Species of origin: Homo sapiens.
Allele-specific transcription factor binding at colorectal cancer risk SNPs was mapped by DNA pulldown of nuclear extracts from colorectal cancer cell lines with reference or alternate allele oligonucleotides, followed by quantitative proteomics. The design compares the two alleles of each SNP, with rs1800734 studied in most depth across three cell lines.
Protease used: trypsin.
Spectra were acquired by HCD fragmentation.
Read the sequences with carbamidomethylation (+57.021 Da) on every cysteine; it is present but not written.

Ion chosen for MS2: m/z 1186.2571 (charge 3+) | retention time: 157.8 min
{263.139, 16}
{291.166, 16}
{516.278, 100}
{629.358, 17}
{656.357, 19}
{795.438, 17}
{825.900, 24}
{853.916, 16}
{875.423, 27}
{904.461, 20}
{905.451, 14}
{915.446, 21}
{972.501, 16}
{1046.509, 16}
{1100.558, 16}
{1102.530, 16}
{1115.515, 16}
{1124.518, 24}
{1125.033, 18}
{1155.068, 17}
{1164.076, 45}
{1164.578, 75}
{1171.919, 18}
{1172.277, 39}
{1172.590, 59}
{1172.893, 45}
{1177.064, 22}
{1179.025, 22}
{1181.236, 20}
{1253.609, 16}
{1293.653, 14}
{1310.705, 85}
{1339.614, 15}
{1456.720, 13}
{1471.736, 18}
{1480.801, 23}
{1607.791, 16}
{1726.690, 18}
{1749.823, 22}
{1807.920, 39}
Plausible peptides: {"(+43.01)-VYYSYSQISHKHNVPDDGLPLQSQQLPQSGK": "probable"}
Theoretical neutral mass: 3555.7383 Da
Mass error: +3.2 ppm
Intensity explained: 41%
Bond coverage: 9 of 30
Species: Homo sapiens
Precursor neutral mass: 3555.749 Da
Residues whose order the peaks leave open: V1-N13, P15-D17, G18-L19, P20-L21, S23-Q25, P27-Q28, S29-K31
Annotated peaks:
mz,ion
516.28,y(5)
1310.71,y(12)
1807.92,y(17)
875.42,b(14)^2+
825.90,b(13)^2+
1480.80,y(14)
1749.82,b(14)
915.45,b(15)-NH3^2+
904.46,y(17)^2+
629.36,y(6)
972.50,y(9)
291.17,y(3)
1115.52,b(19)-NH3^2+
1100.56,y(10)